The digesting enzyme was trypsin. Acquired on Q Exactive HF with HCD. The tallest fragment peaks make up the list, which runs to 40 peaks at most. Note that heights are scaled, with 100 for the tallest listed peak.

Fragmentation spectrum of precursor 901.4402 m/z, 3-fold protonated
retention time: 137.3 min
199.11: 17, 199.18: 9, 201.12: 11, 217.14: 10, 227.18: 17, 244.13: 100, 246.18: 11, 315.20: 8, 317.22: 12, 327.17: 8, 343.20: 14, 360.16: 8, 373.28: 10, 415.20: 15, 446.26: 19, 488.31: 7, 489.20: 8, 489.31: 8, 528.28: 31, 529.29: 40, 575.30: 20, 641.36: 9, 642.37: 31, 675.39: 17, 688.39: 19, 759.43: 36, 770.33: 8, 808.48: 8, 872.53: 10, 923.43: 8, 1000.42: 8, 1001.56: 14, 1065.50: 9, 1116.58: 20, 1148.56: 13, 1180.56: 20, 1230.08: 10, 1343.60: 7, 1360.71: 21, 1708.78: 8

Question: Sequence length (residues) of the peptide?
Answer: 25 residues.

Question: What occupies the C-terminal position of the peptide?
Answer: K (lysine).

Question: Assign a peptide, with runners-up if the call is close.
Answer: SGVVTEGVQHSM[Oxidation]NPFDEIALEEAVK - secure, 99%

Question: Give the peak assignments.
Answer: 246.18 y2 | 317.22 y3 | 446.26 y4 | 575.30 y5 | 688.39 y6 | 759.43 y7 | 1001.56 y9 | 1116.58 y10 | 1360.71 y12 | 1708.78 y15 | 923.43 y16++ | 1065.50 y19++ | 1180.56 y21++ | 1230.08 y22++ | 244.13 b3 | 343.20 b4 | 1148.56 y21-CH4SO++ | 315.20 a4 | 201.12 VT internal | 360.16 PFD internal | 489.20 PFDE internal

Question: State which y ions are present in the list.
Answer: y2, y3, y4, y5, y6, y7, y9, y10, y12, y15, y16, y19, y21 and y22.

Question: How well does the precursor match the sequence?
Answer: Calculation gives m/z 901.4374, hence an error of +3.1 ppm.

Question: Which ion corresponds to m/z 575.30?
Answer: m/z 575.30 represents y5, namely the last 5 residues (EEAVK), charge 1+.